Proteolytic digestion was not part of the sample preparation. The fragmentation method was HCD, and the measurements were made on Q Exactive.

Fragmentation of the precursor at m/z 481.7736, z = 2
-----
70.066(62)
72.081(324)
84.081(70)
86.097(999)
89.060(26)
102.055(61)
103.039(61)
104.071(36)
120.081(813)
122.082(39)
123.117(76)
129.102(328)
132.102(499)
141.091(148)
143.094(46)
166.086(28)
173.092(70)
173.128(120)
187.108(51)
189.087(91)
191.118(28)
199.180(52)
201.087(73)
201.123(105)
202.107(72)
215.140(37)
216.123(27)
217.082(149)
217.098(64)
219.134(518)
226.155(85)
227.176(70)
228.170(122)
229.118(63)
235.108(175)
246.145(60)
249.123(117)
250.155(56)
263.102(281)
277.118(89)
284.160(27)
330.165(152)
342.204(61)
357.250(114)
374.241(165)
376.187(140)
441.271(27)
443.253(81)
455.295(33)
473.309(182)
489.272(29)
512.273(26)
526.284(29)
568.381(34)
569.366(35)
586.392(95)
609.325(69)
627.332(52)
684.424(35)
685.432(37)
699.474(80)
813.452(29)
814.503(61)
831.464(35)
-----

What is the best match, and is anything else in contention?
SELLTTVSL (prob. 99%)

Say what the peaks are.
* 86.097 = L/I immonium
* 219.134 = y2
* 132.102 = y1
* 72.081 = V immonium
* 330.165 = b3
* 217.082 = b2
* 201.123 = y2-H2O
* 189.087 = a2
* 443.253 = b4
* 102.055 = E immonium
* 627.332 = b6-H2O
* 526.284 = b5-H2O